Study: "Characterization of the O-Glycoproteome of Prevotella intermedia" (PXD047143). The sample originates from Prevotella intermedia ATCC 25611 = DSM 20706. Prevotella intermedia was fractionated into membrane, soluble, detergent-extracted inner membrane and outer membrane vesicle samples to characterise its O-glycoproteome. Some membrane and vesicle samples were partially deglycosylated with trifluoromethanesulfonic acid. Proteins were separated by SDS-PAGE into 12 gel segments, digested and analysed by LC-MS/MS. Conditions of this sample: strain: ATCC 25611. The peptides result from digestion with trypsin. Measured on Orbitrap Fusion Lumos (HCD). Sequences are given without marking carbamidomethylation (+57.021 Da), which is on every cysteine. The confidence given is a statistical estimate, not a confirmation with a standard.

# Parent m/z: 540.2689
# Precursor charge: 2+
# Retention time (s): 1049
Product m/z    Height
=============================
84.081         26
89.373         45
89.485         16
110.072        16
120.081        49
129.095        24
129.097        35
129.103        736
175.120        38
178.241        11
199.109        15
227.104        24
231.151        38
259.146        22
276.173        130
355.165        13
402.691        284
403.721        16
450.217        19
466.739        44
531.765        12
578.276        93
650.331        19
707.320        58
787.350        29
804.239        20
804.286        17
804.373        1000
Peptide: unassigned
Observed mass: 1078.523 Da